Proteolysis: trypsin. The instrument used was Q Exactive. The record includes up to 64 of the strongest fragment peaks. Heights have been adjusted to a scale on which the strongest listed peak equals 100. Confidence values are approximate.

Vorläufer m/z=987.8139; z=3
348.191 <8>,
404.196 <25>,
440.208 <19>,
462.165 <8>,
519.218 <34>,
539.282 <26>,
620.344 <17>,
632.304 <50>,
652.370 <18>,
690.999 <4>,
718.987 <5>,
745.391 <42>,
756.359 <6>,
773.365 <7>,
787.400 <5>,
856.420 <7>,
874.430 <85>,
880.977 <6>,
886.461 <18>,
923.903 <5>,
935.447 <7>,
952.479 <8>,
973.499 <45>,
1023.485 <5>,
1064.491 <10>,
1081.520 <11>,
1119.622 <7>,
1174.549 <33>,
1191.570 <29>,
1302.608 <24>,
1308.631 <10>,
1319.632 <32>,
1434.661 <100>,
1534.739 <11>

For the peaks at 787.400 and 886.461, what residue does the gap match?
Measured gap 99.061 versus residue mass 99.068: a match to valine (V).

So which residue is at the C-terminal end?
Arginine, R.

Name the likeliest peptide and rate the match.
AYIPVDQVINGEEVDQW[Dioxidation]VEILDNDR, 0.90

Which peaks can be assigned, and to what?
1434.661: y11, 874.430: y7, 632.304: y5, 973.499: y8, 745.391: y6, 519.218: y4, 1174.549: y9-NH3, 1319.632: y10, 1191.570: y9, 539.282: internal PVDQV, 404.196: y3, 1302.608: y10-NH3, 652.370: internal PVDQVI, 886.461: b8, 462.165: internal DQW[Dioxidation], 348.191: b3, 856.420: y7-H2O, 787.400: b7

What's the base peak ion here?
Peak at m/z 1434.661, assigned y11: the last 11 residues (DQWVEILDNDR), charge 1+.

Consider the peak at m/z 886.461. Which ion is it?
Assignment for m/z 886.461: b8, i.e. the first 8 residues (AYIPVDQV), charge 1+.

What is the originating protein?
Phospholipase D alpha 1 (PLDALPHA1, Q38882), residues 109 to 133 (other genes whose proteins hold it: 1).